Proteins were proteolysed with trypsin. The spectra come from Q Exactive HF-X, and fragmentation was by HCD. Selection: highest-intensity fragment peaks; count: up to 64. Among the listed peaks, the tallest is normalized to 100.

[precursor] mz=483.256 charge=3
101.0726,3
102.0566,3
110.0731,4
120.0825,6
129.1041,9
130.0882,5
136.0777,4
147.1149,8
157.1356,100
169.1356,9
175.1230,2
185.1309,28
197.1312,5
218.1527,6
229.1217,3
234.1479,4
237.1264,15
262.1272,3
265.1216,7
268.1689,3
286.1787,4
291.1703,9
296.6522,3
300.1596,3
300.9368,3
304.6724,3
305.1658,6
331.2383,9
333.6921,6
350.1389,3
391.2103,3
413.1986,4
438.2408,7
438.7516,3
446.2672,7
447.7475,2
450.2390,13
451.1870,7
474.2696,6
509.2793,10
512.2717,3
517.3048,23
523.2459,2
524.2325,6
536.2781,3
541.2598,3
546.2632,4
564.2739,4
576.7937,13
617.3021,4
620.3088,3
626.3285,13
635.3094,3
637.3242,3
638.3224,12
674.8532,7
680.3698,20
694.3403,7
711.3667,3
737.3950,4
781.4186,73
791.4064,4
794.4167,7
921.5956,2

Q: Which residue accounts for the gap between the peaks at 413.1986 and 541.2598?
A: Subtraction gives 128.0612, which matches the residue mass of glutamine (Q) (128.0586).

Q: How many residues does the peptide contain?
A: Residue count: 13.

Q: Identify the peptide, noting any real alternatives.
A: QFHQIGVEAFGSK, probability 99%

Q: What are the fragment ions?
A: [(638.3224, "y6"), (509.2793, "y5"), (129.1041, "y1-H2O"), (291.1703, "y3"), (147.1149, "y1"), (438.2408, "y4"), (794.4167, "y8"), (694.3403, "b6-NH3"), (120.0825, "imm F"), (524.2325, "b4-NH3"), (130.0882, "y1-NH3"), (413.1986, "b3"), (110.0731, "imm H"), (234.1479, "y2"), (737.3950, "y7"), (620.3088, "y6-H2O"), (101.0726, "a1"), (711.3667, "b6"), (262.1272, "b4-H2O 2+"), (102.0566, "imm E"), (541.2598, "b4"), (637.3242, "b5-NH3"), (523.2459, "b4-H2O")]

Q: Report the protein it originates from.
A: Histidine--tRNA ligase (hisS, A0ABS7V4L8, Leuconostoc gelidum), residues 128 to 140; number of other genes with the same peptide: 1.